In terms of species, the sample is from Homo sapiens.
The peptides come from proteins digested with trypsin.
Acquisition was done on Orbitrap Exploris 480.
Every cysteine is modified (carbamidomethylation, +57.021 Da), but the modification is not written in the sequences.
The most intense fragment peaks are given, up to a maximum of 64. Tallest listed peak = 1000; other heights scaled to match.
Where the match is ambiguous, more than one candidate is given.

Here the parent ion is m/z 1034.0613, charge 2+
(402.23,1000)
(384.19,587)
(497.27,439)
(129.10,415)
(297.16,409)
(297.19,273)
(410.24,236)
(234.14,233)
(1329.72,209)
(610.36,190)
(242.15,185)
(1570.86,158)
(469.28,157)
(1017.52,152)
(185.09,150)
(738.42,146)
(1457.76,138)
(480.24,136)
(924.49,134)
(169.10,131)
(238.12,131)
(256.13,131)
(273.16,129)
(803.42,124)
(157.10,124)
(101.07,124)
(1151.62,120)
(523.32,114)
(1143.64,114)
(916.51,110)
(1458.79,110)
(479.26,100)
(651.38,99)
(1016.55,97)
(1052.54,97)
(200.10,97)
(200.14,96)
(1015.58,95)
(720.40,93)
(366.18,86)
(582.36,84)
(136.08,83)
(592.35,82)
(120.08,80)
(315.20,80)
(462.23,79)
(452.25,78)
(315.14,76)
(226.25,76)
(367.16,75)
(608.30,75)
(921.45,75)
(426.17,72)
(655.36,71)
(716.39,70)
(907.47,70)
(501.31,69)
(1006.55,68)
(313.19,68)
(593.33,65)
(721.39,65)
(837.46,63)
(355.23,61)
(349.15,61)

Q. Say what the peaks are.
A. 234.14 y2, 402.23 y4, 501.31 y5, 716.39 y7, 803.42 y8, 916.51 y9, 1015.58 y10, 1143.64 y11, 1329.72 y12, 1457.76 y13, 1570.86 y14, 185.09 b2, 256.13 b3, 384.19 b4, 497.27 b5, 610.36 b6, 738.42 b7, 924.49 b8, 1052.54 b9, 1151.62 b10, 238.12 b3-H2O, 366.18 b4-H2O, 367.16 b4-NH3, 479.26 b5-H2O, 480.24 b5-NH3, 592.35 b6-H2O, 593.33 b6-NH3, 720.40 b7-H2O, 721.39 b7-NH3, 907.47 b8-NH3, 157.10 a2, 469.28 a5, 582.36 a6, 169.10 internal PA, 200.10 internal AQ, 200.14 internal AK, 242.15 internal QI, 297.16 internal PAQ, 297.19 internal PAK, 313.19 internal AQI, 315.14 internal QW, 355.23 internal QIL, 410.24 internal PAQI, 523.32 internal PAQIL, 651.38 internal PAQILQ, 101.07 imm(Q)

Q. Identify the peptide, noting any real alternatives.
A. SPAQILQWQVLSNTVPAKS
Estimated probability: 99%

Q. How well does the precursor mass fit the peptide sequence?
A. m/z calculated: 1034.0653. Resulting error: -3.9 ppm.

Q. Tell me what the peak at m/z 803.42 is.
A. At m/z 803.42: y8, corresponding to the last 8 residues (SNTVPAKS), charge 1+.

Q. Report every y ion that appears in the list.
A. y2, y4, y5, y7, y8, y9, y10, y11, y12, y13 and y14.

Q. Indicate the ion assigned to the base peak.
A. mz=402.23; ion=y4; description=the last 4 residues (PAKS), charge 1+